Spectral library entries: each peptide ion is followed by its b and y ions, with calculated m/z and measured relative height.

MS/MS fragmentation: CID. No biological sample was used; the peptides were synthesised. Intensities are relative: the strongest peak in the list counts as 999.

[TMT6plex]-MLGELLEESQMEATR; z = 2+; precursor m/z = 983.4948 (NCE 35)
347.204;80 = y3, 361.211;220 = b1, 474.295;210 = b2, 476.246;50 = y4, 531.316;120 = b3, 607.287;70 = y5, 660.359;470 = b4, 718.340;90 = y12 2+
735.345;80 = y6, 746.851;40 = y13 2+, 773.443;400 = b5, 803.393;20 = y14 2+, 822.377;390 = y7, 886.527;360 = b6, 951.420;999 = y8, 1015.570;320 = b7
1080.463;310 = y9, 1144.612;280 = b8, 1193.547;310 = y10, 1231.644;70 = b9, 1306.631;310 = y11, 1359.703;70 = b10, 1435.673;90 = y12, 1490.743;70 = b11
1492.695;400 = y13, 1605.779;290 = y14, 1619.786;120 = b12, 1690.823;50 = b13, 1791.871;60 = b14

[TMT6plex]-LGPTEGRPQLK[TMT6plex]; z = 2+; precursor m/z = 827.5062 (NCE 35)
343.254;357 = b1, 376.276;428 = y1, 400.276;285 = b2, 464.301;143 = y6 2+, 489.360;143 = y2, 583.330;143 = b9 2+, 598.376;143 = b4, 617.418;71 = y3
627.872;143 = y9 2+, 639.872;143 = b10 2+, 656.383;357 = y10 2+, 714.471;999 = y4, 727.419;714 = b5, 784.440;285 = b6, 927.594;928 = y6, 940.541;500 = b7
1056.636;71 = y7, 1165.653;71 = b9, 1254.737;428 = y9, 1278.737;214 = b10, 1311.758;999 = y10

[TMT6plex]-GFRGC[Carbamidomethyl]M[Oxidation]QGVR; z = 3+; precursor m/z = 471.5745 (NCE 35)
175.119;428 = y1, 230.137;131 = y4 2+, 274.187;48 = y2, 287.192;24 = b1, 295.684;190 = b3 2+, 303.655;48 = y5 2+, 324.195;107 = b4 2+, 331.209;166 = y3
383.670;59 = y6 2+, 404.210;178 = b5 2+, 412.181;83 = y7 2+, 434.260;95 = b2, 459.267;416 = y4, 477.728;48 = b6 2+, 490.232;36 = y8 2+, 541.757;190 = b7 2+
563.766;36 = y9 2+, 570.268;440 = b8 2+, 590.361;24 = b3, 606.303;464 = y5, 619.802;999 = b9 2+, 647.383;24 = b4, 766.333;24 = y6, 823.355;59 = y7

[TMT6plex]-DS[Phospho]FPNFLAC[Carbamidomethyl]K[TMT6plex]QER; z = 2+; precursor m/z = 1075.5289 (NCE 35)
345.197;60 = b1, 432.220;20 = y3, 512.195;20 = b2, 640.853;20 = y8 2+, 659.264;30 = b3, 697.874;20 = y9 2+, 746.401;80 = y10 2+, 756.317;20 = b4
789.478;30 = y4, 819.935;100 = y11 2+, 859.922;20 = b10 2+, 870.360;40 = b5, 903.434;260 = y12 2+, 923.952;20 = b11 2+, 949.509;120 = y5, 988.473;90 = b12 2+
1017.428;999 = b6, 1020.546;120 = y6, 1130.512;30 = b7, 1133.630;50 = y7, 1201.549;20 = b8, 1280.698;30 = y8, 1361.580;10 = b9, 1394.741;20 = y9
1491.794;170 = y10, 1638.862;100 = y11, 1805.861;50 = y12, 1975.939;20 = b12

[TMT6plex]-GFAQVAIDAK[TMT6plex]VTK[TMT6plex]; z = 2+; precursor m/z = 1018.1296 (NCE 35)
376.276;260 = y1, 434.260;156 = b2, 477.323;219 = y2, 505.297;219 = b3, 560.361;31 = y6 2+, 576.392;94 = y3, 616.903;31 = y7 2+, 633.356;677 = b4
652.421;94 = y8 2+, 701.955;73 = y9 2+, 730.437;187 = b10 2+, 732.424;645 = b5, 765.985;125 = y10 2+, 779.971;166 = b11 2+, 801.503;73 = y11 2+, 803.461;500 = b6
830.495;291 = b12 2+, 875.037;62 = y12 2+, 916.545;437 = b7, 933.650;219 = y4, 1004.687;999 = y5, 1031.572;989 = b8, 1102.609;125 = b9, 1119.714;510 = y6
1232.798;312 = y7, 1303.835;822 = y8, 1402.903;270 = y9, 1459.867;146 = b10, 1530.962;114 = y10, 1558.936;135 = b11, 1601.999;94 = y11, 1659.983;94 = b12
1749.068;21 = y12

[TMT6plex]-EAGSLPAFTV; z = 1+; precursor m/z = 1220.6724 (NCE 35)
359.213;70 = b1, 430.250;110 = b2, 487.271;140 = b3, 534.292;50 = y5, 574.303;539 = b4, 647.376;20 = y6, 687.387;999 = b5, 784.440;40 = b6
791.430;80 = y8, 855.477;230 = b7, 862.467;30 = y9, 1002.546;190 = b8, 1103.593;110 = b9

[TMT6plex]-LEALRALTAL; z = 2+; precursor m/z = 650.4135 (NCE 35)
203.139;30 = y2, 304.187;20 = y3, 343.254;270 = b1, 406.763;519 = b5 2+, 417.271;10 = y4, 442.282;150 = b6 2+, 472.297;559 = b2, 498.824;240 = b7 2+
543.334;360 = b3, 549.348;709 = b8 2+, 584.866;999 = b9 2+, 644.409;90 = y6, 656.418;250 = b4, 757.493;150 = y7, 812.519;80 = b5, 828.530;819 = y8
883.556;30 = b6, 957.573;849 = y9, 996.640;120 = b7, 1097.688;100 = b8, 1168.725;30 = b9

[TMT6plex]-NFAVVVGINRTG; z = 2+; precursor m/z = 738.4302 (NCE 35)
333.188;30 = y3, 344.213;420 = b1, 447.231;110 = y4, 491.282;480 = b2, 493.293;20 = y10 2+, 560.315;80 = y5, 562.319;859 = b3, 617.337;539 = y6
650.390;759 = b10 2+, 661.387;999 = b4, 700.914;140 = b11 2+, 716.405;749 = y7, 760.456;769 = b5, 815.473;639 = y8, 859.524;589 = b6, 914.542;490 = y9
916.545;450 = b7, 985.579;559 = y10, 1029.629;200 = b8, 1132.647;370 = y11, 1143.672;70 = b9

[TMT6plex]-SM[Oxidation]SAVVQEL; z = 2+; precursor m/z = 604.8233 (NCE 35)
261.145;143 = y2, 389.203;347 = y3, 464.238;41 = b2, 488.271;408 = y4, 551.270;61 = b3, 587.340;408 = y5, 622.307;102 = b4, 721.375;877 = b5
820.444;999 = b6, 948.502;612 = b7, 1077.545;20 = b8

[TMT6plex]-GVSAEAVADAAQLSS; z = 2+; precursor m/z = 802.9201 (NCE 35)
386.260;154 = b2, 434.225;154 = y4, 505.262;77 = y5, 544.329;77 = b4, 576.299;77 = y6, 673.372;231 = b5, 691.326;231 = y7, 744.409;384 = b6
762.363;538 = y8, 843.477;999 = b7, 861.431;77 = y9, 914.514;615 = b8, 1029.541;384 = b9, 1100.578;384 = b10, 1171.616;768 = b11, 1299.674;384 = b12

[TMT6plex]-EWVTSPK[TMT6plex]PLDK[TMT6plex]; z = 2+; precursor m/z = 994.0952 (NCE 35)
359.213;150 = b1, 376.276;539 = y1, 491.303;50 = y2, 545.292;270 = b2, 578.379;80 = y6 2+, 604.387;10 = y3, 621.895;80 = y7 2+, 644.361;450 = b3
672.419;90 = y8 2+, 701.440;559 = y4, 721.953;50 = y9 2+, 745.408;330 = b4, 748.948;40 = b9 2+, 806.461;779 = b10 2+, 814.992;360 = y10 2+, 832.440;420 = b5
929.493;60 = b6, 1058.697;50 = y5, 1155.750;629 = y6, 1242.782;400 = y7, 1286.751;380 = b7, 1343.830;480 = y8, 1383.804;10 = b8, 1442.898;140 = y9
1496.888;80 = b9, 1611.915;999 = b10, 1628.978;110 = y10

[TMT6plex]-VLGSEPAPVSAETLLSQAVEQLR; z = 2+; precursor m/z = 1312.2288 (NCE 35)
416.262;60 = y3, 442.323;170 = b2, 499.344;140 = b3, 545.304;20 = y4, 586.376;270 = b4, 644.373;90 = y5, 715.419;999 = b5, 812.472;160 = b6
843.468;60 = y7, 870.978;20 = y16 2+, 883.509;420 = b7, 930.500;300 = y8, 980.561;20 = b8, 1043.584;280 = y9, 1079.630;160 = b9, 1148.113;30 = y22 2+
1156.668;120 = y10, 1166.662;90 = b10, 1237.699;70 = b11, 1257.716;290 = y11, 1366.742;90 = b12, 1386.759;150 = y12, 1457.796;130 = y13, 1467.789;50 = b13
1544.828;330 = y14, 1580.873;50 = b14, 1643.896;30 = y15, 1693.957;190 = b15, 1740.949;559 = y16, 1780.989;50 = b16, 1811.986;70 = y17, 1909.039;999 = y18